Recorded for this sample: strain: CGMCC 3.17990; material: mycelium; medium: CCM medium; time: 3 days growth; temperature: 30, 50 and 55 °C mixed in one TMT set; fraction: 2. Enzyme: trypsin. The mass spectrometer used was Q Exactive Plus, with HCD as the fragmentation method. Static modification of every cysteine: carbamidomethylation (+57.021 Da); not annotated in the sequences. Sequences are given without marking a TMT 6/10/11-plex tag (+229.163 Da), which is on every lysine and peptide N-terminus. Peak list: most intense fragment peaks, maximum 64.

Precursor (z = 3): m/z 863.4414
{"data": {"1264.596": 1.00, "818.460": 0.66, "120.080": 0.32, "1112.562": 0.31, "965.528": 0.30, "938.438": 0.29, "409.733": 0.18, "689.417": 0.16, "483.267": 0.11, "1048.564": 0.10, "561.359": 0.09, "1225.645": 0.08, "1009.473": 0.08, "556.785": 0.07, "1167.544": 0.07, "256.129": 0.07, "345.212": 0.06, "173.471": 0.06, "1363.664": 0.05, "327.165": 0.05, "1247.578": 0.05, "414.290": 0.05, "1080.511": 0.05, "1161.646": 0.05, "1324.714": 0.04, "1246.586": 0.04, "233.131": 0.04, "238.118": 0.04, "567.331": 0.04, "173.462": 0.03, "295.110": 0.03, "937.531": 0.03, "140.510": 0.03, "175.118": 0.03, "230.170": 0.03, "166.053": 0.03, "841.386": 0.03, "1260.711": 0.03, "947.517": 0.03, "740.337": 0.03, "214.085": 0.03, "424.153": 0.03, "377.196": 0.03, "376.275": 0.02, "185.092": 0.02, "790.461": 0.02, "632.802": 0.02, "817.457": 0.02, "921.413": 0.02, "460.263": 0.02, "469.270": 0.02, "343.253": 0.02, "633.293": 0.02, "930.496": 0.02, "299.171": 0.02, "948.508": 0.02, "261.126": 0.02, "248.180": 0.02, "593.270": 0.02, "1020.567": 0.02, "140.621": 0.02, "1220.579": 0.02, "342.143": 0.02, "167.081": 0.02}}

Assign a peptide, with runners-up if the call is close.
LAFQEFM[Oxidation]IVPSAAPTFSEAMR (high)

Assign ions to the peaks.
mz,ion
175.118,y1 +R
377.196,y3 +AM
593.270,y5 +SE
740.337,y6 +F
841.386,y7 +T
938.438,y8 +P
1009.473,y9 +A
1080.511,y10 +A
1167.544,y11 +S
1264.596,y12 +P
632.802,y12^2+
1363.664,y13 +V
343.253,b1 +L
414.290,b2 +A
561.359,b3 +F
689.417,b4 +Q
818.460,b5 +E
965.528,b6 +F
1112.562,b7 +M[Oxidation]
1225.645,b8 +I
1324.714,b9 +V
921.413,y8-NH3
1246.586,y12-H2O
1247.578,y12-NH3
947.517,b6-H2O
948.508,b6-NH3
1048.564,b7-CH4SO
1161.646,b8-CH4SO
1260.711,b9-CH4SO
790.461,a5
937.531,a6
167.081,int. PS-H2O
185.092,int. PS
233.131,int. M[Oxidation]I-CO
238.118,int. PSA-H2O
256.129,int. PSA
261.126,int. M[Oxidation]I
295.110,int. FM[Oxidation]
327.165,int. PSAA
424.153,int. EFM[Oxidation]
120.080,Imm-F
230.170,cleaved tag